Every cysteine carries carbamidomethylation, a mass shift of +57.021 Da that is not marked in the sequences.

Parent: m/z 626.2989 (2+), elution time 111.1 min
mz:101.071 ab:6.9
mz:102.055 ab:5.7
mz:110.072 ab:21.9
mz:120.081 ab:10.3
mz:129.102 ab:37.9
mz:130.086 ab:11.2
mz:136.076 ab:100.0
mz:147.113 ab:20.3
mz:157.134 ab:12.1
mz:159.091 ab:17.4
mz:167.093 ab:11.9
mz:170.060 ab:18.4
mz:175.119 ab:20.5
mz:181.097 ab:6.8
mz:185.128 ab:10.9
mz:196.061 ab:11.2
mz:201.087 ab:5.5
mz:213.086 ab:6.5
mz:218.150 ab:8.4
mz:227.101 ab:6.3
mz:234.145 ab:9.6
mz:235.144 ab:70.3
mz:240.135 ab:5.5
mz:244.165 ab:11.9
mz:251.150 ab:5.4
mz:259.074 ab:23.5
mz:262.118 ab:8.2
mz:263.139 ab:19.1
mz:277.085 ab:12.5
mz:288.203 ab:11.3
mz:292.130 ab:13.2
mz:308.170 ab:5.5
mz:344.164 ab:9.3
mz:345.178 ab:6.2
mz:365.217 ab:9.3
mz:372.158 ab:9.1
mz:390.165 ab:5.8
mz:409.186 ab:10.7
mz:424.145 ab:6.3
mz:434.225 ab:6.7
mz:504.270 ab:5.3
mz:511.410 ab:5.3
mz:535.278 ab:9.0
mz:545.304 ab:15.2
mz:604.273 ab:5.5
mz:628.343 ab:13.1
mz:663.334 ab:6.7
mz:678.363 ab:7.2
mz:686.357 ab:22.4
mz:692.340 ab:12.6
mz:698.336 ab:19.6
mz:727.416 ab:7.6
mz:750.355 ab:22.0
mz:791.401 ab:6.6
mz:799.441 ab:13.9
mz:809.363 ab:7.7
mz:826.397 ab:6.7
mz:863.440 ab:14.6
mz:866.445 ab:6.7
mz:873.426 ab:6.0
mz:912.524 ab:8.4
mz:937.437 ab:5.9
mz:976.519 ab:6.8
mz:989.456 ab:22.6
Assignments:
y1+	147.113
y2+	234.145
y4+	434.225
y5+	535.278
y6+	698.336
y7+	826.397
y8+	989.456
b2+	263.139
y1-H2O+	129.102
y1-NH3+	130.086
y3-H2O+	345.178
y7-NH3+	809.363
a2+	235.144
immonium Q	101.071
immonium E	102.055
immonium Y	136.076
Top candidate: YVYQYTAESK
Posterior probability: 99%
Other candidates: none in contention
Chemical formula: C58H82N12O19 | Calculated monoisotopic mass: 1250.5819 Da | Precursor error: +1.1 ppm | Matched intensity: 41% | Bond coverage: 7 of 9 | Taxon: Danio rerio | Neutral mass: 1250.583 Da | Residues the ladder does not order: Y1-V2, A7-E8

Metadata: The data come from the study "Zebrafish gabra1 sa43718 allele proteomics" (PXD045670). Taxon: Danio rerio. Experimental condition: material: whole brain homogenate. Protein digestion was performed with trypsin. Measurements were performed with Q Exactive as the instrument.